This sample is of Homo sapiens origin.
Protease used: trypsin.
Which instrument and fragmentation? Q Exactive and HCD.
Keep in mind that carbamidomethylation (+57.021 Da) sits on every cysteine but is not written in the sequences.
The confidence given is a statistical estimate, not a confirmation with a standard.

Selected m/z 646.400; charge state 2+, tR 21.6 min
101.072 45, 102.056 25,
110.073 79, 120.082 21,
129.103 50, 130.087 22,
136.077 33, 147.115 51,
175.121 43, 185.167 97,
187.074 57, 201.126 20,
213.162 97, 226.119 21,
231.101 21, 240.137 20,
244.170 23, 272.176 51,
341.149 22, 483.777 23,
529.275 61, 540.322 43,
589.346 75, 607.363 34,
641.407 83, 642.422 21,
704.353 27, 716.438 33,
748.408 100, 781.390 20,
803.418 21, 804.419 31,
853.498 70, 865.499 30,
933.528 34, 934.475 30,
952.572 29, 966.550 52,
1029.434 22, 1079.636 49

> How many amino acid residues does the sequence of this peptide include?
The peptide is 12 residues long.

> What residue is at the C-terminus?
Lysine, written K.

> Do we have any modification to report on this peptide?
No modification to report.

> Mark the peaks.
y1+ +K at 147.115; y6+ at 641.407; y8+ +SH at 865.499; y9+ +T at 966.550; y9++ at 483.777; y10+ +I at 1079.636; y10++ at 540.322; b2+ +IV at 213.162; b9+ at 933.528; y1-H2O+ at 129.103; y1-NH3+ at 130.087; a2+ at 185.167; imm Q at 101.072; imm H at 110.073

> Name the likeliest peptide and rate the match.
  IVITSHPGQIVK: secure, 99%

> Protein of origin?
DnaJ homolog subfamily A member 1 (DNAJA1, P31689), residues 285 to 296.